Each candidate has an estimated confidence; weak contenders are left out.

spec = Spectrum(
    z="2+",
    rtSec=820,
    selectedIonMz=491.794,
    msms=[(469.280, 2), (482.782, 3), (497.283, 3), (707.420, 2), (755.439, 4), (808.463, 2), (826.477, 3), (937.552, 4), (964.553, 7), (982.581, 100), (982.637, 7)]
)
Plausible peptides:
- RAPTAPLTR	90%
Modified residues: none; Elemental formula: C42H75N15O12; Calculated monoisotopic mass: 981.5720 Da; Share of listed intensity explained: 87%; Bond coverage: 5 of 8; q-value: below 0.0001; From protein: TonB-dependent receptor (CCNA_03023, A0A0H3CAJ6); Location: 177-185; Protein's organism: Caulobacter vibrioides; Precursor neutral mass: 981.573 Da; Order not fixed by the main ion series: P3-A5, P6-L7
Assigned peaks: 755.439 y7, 826.477 y8, 497.283 b5, 707.420 b7, 808.463 b8, 469.280 y4-NH3, 482.782 p-H2O 2+, 982.581 p

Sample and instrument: Taxon: Caulobacter vibrioides NA1000. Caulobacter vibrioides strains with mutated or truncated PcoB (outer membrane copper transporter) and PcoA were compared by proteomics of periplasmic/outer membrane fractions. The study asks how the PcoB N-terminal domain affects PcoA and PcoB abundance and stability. Experimental condition: strain: NA1000; medium: PYE. Protein cleavage by trypsin. Which instrument? timsTOF Pro.